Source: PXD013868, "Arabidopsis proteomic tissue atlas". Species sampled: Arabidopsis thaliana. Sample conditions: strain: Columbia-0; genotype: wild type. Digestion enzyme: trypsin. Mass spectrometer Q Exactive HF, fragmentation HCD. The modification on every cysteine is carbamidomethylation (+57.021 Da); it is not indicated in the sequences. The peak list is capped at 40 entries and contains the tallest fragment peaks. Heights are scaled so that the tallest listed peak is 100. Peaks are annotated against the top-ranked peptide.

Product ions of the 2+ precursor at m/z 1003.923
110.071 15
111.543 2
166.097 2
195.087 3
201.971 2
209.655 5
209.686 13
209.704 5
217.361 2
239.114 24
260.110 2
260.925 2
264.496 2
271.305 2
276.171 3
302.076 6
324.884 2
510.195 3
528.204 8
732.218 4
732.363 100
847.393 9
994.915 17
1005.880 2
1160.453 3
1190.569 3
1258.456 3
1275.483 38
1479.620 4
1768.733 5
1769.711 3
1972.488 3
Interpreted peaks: 732.36 is y7 | 1275.48 is b11 | 239.11 is b2 | 994.92 is parent-H2O++ | 110.07 is Imm-H | 847.39 is y8 | 528.20 is b5 | 1768.73 is y16 | 1160.45 is b10 | 276.17 is y2 | 1190.57 is y11 | 510.20 is b5-H2O
Proposed sequence: HTSSDCEETLDPSTGNTR
Estimated confidence: fairly high
Modifications: only the fixed ones; Chemical formula: C77H123N25O36S; Calculated monoisotopic mass: 2005.8283 Da; Matched intensity: 77%; Backbone bonds with an ion: 6 of 17; Measured neutral mass: 2005.831 Da